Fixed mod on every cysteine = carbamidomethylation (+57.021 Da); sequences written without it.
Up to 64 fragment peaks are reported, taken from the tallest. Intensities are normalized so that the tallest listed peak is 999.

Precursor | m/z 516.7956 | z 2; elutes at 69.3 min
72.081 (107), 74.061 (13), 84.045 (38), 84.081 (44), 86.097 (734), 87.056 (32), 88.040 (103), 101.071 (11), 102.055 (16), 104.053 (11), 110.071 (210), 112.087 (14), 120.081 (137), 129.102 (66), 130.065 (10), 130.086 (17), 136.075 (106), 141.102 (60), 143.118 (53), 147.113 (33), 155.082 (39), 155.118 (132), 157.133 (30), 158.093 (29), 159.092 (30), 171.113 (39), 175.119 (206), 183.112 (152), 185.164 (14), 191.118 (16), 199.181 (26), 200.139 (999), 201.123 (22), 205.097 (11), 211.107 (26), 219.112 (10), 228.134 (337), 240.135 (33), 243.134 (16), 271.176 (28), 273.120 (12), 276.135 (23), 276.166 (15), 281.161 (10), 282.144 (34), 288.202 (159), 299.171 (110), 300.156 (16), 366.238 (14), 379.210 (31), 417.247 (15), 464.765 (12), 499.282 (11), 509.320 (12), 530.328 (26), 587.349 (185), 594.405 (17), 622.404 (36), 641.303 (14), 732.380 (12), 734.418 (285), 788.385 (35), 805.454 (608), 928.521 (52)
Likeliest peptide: NIAFGLELR 99%
Modifications: none | Chemical formula: C47H77N13O13 | Calculated monoisotopic mass: 1031.5764 Da | Mass error: +0.3 ppm | Share of listed intensity explained: 73% | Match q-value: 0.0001 | Measured neutral mass: 1031.577 Da | Residues the ladder does not order: N1-I2
Fragment matches:
y1	175.119
y2	288.202
y3	417.247
y4	530.328
y5	587.349
y6	734.418
y7	805.454
b2	228.134
b3	299.171
y1-NH3	158.093
b2-NH3	211.107
b3-H2O	281.161
b3-NH3	282.144
a1	87.056
a2	200.139
a3	271.176
internal GL-CO	143.118
internal GL	171.113
internal AF-CO	191.118
internal FG	205.097
internal AF	219.112
internal LE	243.134
internal AFG	276.135
internal GLE	300.156
immonium E-H2O	84.045
immonium L/I	86.097
immonium E	102.055
immonium R-NH3	112.087
immonium F	120.081

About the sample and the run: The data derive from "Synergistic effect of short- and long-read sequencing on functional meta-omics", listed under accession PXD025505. The study compares short-read, long-read and hybrid metagenomic assemblies for gene and protein prediction. For one human fecal sample from a healthy volunteer, metatranscriptomic and metaproteomic data were used to check the metagenome-based protein predictions. The single metaproteomic run is searched against the predicted protein databases. Experimental condition: organism: human gut metagenome; material: feces; clinical group: healthy; extract: protein fraction from sequential DNA/RNA/protein extraction, in-gel tryptic digest. For digestion, trypsin was used. MS instrument: Q Exactive HF.